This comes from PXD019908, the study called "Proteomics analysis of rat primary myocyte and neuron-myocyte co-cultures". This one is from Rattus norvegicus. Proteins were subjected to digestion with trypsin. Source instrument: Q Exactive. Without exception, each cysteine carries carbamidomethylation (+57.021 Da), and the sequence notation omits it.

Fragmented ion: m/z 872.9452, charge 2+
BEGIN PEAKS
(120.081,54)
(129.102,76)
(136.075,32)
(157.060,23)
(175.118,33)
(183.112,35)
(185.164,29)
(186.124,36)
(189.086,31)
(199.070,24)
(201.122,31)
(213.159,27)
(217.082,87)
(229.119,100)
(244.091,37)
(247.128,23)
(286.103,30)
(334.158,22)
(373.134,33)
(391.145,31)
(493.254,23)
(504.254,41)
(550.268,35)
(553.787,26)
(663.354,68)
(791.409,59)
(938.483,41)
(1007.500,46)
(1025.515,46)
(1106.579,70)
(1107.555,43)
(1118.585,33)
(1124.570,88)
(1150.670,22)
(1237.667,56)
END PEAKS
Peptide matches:
* LNQHGIQFSVISSSEV | almost certain
Modifications: none | Cleavages seen: 10 of 15 | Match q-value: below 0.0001 | Protein match: Saccharopine dehydrogenase-like oxidoreductase (Sccpdh, Q6AY30) | Position in protein: 414-429 | Order not fixed by the main ion series: L1-H4, E15-V16
Peaks accounted for:
ion	m/z
imm F	120.08
int IS-H2O	183.11
int VI-CO	185.16
int SE-CO	189.09
int SE-H2O	199.07
int IS	201.12
int VI	213.16
int SE	217.08
y2-H2O	229.12
y2	247.13
y3	334.16
int SSSE	391.15
b4	493.25
b9-H2O(2+)	504.25
b5	550.27
b10-H2O(2+)	553.79
b6	663.35
b7	791.41
b8	938.48
b9-H2O	1007.50
b9	1025.52
b10-H2O	1106.58
b10-NH3	1107.56
b10	1124.57
b11	1237.67